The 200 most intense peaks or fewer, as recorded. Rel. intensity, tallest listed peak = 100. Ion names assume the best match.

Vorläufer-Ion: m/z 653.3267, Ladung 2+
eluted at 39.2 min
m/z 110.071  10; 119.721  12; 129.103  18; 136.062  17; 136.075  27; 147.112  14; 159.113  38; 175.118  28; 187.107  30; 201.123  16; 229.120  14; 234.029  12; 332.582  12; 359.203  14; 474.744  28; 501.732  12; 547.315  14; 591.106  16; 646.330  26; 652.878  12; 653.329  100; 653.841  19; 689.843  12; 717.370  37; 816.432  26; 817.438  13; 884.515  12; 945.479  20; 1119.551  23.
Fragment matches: a2 (159.113) | y1 (175.118) | b2 (187.107) | EV-CO internal (201.123) | EV internal (229.120) | y3 (359.203) | y5 (646.330) | precursor++ (653.329) | y6 (717.370) | y7 (816.432) | y7 13C (817.438) | y8 (945.479) | y10 (1119.551)
Peptide call: SVSSEVAC[Propionamide]LPSR
Certainty: 99%
Other contenders: none
Elemental formula: C53H92N16O20S | Mass error: -0.5 ppm | Bonds covered: 7 of 11 | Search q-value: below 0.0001 | From protein: peptidylprolyl isomerase (FKBP15, A0AAA9TG77) | Residues: 1016-1027 | Measured neutral mass: 1304.639 Da

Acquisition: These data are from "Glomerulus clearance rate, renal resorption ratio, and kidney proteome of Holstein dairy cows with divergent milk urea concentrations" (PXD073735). Taxonomy: Bos taurus. The proteins were cleaved with trypsin. Acquisition instrument: Q Exactive HF.